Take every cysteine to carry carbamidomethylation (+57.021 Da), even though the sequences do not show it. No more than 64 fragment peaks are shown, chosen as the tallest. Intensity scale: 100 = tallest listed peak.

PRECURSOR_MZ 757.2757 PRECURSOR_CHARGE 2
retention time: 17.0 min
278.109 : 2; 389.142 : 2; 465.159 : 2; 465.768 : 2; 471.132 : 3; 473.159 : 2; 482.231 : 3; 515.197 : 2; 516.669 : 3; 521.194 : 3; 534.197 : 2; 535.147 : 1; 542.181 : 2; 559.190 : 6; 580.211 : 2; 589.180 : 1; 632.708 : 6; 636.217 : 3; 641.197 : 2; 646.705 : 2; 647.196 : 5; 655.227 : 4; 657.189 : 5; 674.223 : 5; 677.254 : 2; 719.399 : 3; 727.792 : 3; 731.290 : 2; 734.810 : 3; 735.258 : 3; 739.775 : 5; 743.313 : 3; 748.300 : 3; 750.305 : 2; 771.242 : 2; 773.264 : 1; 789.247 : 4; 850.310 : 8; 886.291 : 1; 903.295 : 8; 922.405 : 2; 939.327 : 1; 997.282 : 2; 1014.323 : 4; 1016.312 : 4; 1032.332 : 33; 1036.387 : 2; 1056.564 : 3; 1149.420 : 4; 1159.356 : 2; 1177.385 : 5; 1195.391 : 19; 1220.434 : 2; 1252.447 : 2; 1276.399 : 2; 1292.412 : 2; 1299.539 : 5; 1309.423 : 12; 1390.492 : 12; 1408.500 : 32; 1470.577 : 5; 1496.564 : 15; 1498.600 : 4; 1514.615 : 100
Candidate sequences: {"QDEDADDNEYNVS": "firm"}
Modified residues: none; Mass error: -7.9 ppm; Matched intensity: 40%; Cleavages seen: 8 of 12; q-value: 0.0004; Taxon: Periconia digitata; Observed mass: 1512.537 Da; Specificity: one end was not made by the enzyme
Peak annotations:
278.109 : 2 internal YN; 389.142 : 2 unassigned; 465.159 : 2 unassigned; 465.768 : 2 unassigned; 471.132 : 3 b4-17; 473.159 : 2 unassigned; 482.231 : 3 unassigned; 515.197 : 2 unassigned; 516.669 : 3 unassigned; 521.194 : 3 internal NEYN; 534.197 : 2 unassigned; 535.147 : 1 unassigned; 542.181 : 2 unassigned; 559.190 : 6 b5; 580.211 : 2 unassigned; 589.180 : 1 unassigned; 632.708 : 6 unassigned; 636.217 : 3 unassigned; 641.197 : 2 unassigned; 646.705 : 2 unassigned; 647.196 : 5 unassigned; 655.227 : 4 unassigned; 657.189 : 5 b6-17; 674.223 : 5 b6; 677.254 : 2 unassigned; 719.399 : 3 unassigned; 727.792 : 3 unassigned; 731.290 : 2 unassigned; 734.810 : 3 unassigned; 735.258 : 3 unassigned; 739.775 : 5 unassigned; 743.313 : 3 unassigned; 748.300 : 3 unassigned; 750.305 : 2 unassigned; 771.242 : 2 b7-18; 773.264 : 1 unassigned; 789.247 : 4 b7; 850.310 : 8 unassigned; 886.291 : 1 unassigned; 903.295 : 8 b8; 922.405 : 2 unassigned; 939.327 : 1 unassigned; 997.282 : 2 unassigned; 1014.323 : 4 b9-18; 1016.312 : 4 unassigned; 1032.332 : 33 b9; 1036.387 : 2 unassigned; 1056.564 : 3 unassigned; 1149.420 : 4 unassigned; 1159.356 : 2 unassigned; 1177.385 : 5 b10-18; 1195.391 : 19 b10; 1220.434 : 2 unassigned; 1252.447 : 2 y11-18; 1276.399 : 2 unassigned; 1292.412 : 2 b11-17; 1299.539 : 5 unassigned; 1309.423 : 12 b11; 1390.492 : 12 b12-18; 1408.500 : 32 b12; 1470.577 : 5 unassigned; 1496.564 : 15 unassigned; 1498.600 : 4 unassigned; 1514.615 : 100 unassigned

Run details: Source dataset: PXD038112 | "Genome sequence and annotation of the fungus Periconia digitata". The sample material stems from Periconia digitata. Recorded for this sample: strain: Y3 (CNCM I-4278); material: mycelium. Enzyme used for proteolysis: trypsin. Spectrometer: timsTOF Pro.